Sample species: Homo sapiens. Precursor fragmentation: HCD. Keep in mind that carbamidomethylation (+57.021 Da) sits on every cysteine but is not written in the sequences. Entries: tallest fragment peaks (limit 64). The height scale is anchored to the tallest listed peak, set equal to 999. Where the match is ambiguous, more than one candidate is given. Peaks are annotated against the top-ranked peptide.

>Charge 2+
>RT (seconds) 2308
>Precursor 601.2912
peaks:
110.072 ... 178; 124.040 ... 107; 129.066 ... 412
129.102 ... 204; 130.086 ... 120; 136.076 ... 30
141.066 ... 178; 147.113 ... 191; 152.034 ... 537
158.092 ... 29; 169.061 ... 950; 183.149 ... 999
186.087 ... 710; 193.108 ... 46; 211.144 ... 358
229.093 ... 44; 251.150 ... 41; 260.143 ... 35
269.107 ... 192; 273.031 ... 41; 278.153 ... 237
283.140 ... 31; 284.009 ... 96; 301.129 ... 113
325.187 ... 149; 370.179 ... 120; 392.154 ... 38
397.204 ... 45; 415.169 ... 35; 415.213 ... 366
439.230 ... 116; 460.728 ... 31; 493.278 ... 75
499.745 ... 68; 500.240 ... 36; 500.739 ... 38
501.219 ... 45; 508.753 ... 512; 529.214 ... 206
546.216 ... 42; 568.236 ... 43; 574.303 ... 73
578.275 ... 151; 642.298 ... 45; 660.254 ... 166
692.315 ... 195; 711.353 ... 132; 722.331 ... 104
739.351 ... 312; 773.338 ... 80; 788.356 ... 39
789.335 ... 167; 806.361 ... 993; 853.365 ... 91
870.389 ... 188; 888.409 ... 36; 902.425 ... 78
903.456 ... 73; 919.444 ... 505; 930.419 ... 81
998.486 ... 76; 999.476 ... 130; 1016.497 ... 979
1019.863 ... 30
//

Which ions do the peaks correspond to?
imm(H): 110.07
y1-H2O+: 129.10
y1-NH3+: 130.09
imm(Y): 136.08
y1+: 147.11
a2+: 158.09
b2-NH3+: 169.06
internal PL-CO: 183.15
b2+: 186.09
internal PL: 211.14
internal NN: 229.09
y2-H2O+: 260.14
internal HM: 269.11
y2+: 278.15
b3+: 283.14
internal YH: 301.13
internal PLN: 325.19
internal NNY: 392.15
y3-H2O+: 397.20
internal NYH: 415.17
y3+: 415.21
internal PLNN: 439.23
y8-NH3++: 500.24
y8-NH3++ isotope: 500.74
y8++: 508.75
internal NNYH: 529.21
internal NYHM: 546.22
y4+: 578.28
y5+: 692.32
internal PLNNYH: 739.35
y6-NH3+: 789.34
y6+: 806.36
y7-NH3+: 902.43
y7+: 919.44
y8-NH3+: 999.48
y8+: 1016.50

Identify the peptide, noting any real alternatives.
#1 GQPLNNYHMK [99%]

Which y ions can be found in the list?
y1, y2, y3, y4, y5, y6, y7 and y8.

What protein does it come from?
Putative nucleotidyltransferase MAB21L1 (MAB21L1, Q13394), residues 266 to 275; the same sequence is also encoded elsewhere (other genes: 1).